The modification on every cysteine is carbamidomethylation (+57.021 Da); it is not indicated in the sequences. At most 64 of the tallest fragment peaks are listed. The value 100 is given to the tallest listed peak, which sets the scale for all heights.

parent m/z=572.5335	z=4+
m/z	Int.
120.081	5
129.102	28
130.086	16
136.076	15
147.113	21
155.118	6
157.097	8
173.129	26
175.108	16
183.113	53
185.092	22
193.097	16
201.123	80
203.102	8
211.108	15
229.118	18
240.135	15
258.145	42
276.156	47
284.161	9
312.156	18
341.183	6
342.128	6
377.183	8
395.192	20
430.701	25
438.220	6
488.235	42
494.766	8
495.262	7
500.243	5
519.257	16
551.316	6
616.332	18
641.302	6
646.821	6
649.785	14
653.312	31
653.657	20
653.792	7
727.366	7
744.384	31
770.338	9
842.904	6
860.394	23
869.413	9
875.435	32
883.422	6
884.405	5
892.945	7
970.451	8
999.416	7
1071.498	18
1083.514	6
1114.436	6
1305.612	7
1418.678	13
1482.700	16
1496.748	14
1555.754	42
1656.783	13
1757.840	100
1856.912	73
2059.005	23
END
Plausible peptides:
1) EVTTVTTHIDSDIMQKPDEK | 0.99
Modifications: none | Formula: C96H159N25O37S | Theoretical neutral mass: 2286.1049 Da | Error: -0.0 ppm | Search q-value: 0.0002 | Residues whose order the peaks leave open: E1-V2, D10-D12, P17-D18
Fragment ions: 129.102 is y1-18 | 130.086 is y1-17 | 147.113 is y1 | 175.108 is int. TT-28 | 185.092 is int. TT-18 | 201.123 is a2 | 203.102 is int. TT | 211.108 is b2-18 | 229.118 is b2 | 258.145 is y2-18 | 276.156 is y2 | 312.156 is b3-18 | 341.183 is int. KPD | 342.128 is int. PDE | 438.220 is y7^2 | 488.235 is y4 | 494.766 is y8^2 | 519.257 is y13^3 | 616.332 is y5 | 641.302 is b12-18^2 | 653.312 is y11^2 | 727.366 is y6-17 | 744.384 is y6 | 875.435 is y7 | 1305.612 is y11 | 1418.678 is y12 | 1555.754 is y13 | 1656.783 is y14 | 1757.840 is y15 | 1856.912 is y16 | 2059.005 is y18

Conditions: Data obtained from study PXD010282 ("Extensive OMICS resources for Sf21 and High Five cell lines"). Organisms in this study: Spodoptera frugiperda and Trichoplusia ni. Proteins were cut into peptides with trypsin. Fragments with a clear isotope pattern were recalculated as singly charged ions.